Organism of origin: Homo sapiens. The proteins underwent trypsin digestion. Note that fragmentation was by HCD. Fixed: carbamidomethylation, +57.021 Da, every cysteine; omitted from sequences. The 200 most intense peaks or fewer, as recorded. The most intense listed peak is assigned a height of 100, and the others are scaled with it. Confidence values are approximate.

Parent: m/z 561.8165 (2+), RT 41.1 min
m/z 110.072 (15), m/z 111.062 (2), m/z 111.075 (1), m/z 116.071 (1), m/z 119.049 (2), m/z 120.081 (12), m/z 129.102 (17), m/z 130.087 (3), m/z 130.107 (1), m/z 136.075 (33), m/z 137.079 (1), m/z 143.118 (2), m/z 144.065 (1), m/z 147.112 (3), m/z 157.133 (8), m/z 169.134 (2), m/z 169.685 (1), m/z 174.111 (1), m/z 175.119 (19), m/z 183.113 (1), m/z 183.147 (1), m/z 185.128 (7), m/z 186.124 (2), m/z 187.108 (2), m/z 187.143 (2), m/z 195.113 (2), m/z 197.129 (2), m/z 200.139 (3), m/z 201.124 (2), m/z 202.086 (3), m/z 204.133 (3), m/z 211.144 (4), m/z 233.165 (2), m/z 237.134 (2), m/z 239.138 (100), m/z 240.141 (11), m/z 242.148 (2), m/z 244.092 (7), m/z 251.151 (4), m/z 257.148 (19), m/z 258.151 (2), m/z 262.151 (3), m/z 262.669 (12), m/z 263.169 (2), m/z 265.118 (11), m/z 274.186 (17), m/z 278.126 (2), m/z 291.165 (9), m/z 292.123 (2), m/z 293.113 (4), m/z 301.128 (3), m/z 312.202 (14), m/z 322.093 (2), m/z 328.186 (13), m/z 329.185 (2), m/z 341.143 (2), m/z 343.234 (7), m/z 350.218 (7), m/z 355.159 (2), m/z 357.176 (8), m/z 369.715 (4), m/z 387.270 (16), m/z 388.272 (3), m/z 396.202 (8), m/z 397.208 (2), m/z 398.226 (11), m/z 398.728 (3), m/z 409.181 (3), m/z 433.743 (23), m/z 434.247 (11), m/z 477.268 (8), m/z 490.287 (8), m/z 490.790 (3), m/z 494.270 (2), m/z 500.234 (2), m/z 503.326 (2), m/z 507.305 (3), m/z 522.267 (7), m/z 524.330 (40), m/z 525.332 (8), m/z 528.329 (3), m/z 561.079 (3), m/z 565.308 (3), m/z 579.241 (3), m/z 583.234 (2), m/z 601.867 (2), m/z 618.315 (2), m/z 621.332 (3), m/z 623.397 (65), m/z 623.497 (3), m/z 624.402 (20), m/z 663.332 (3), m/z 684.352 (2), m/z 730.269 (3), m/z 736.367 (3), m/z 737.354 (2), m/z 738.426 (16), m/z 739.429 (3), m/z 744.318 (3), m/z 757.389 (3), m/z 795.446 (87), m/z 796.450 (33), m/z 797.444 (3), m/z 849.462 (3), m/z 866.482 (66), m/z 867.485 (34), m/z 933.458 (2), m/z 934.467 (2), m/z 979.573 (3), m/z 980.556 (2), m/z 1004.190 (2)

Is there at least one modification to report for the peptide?
Yes, it is modified: acetylation on the N-terminus.

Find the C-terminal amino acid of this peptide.
Arginine, i.e. R.

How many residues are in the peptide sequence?
Residue count: 10.

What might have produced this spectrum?
1) (ac)-TLAGDVHIVR - 0.99

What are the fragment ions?
175.12 = y1, 274.19 = y2, 387.27 = y3, 524.33 = y4, 623.40 = y5, 312.20 = y5++, 738.43 = y6, 369.72 = y6++, 795.45 = y7, 398.23 = y7++, 866.48 = y8, 433.74 = y8++, 979.57 = y9, 490.29 = y9++, 144.07 = b1, 257.15 = b2, 328.19 = b3, 500.23 = b5, 736.37 = b7, 507.31 = y4-NH3, 239.14 = b2-H2O, 116.07 = a1, 157.13 = LA-CO internal, 185.13 = LA internal, 237.13 = VH internal, 242.15 = LAG internal, 244.09 = AGD internal, 251.15 = HI internal, 350.22 = VHI internal, 357.18 = LAGD internal, 409.18 = GDVH internal, 110.07 = Imm-H, 111.08 = Imm-H iso1, 240.14 = b2-H2O iso1, 258.15 = b2 iso1, 388.27 = y3 iso1, 398.73 = y7++ iso1, 434.25 = y8++ iso1, 490.79 = y9++ iso1, 525.33 = y4 iso1, 624.40 = y5 iso1, 739.43 = y6 iso1, 796.45 = y7 iso1, 867.49 = y8 iso1

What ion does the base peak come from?
What appears at m/z 239.138 is b2-H2O, namely the first 2 residues (TL), charge 1+ after loss of water.

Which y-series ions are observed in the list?
y1, y2, y3, y4, y5, y6, y7, y8 and y9.

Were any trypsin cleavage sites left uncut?
Missed cleavages: none.

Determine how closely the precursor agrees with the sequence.
Expected m/z 561.8169; deviation -0.8 ppm.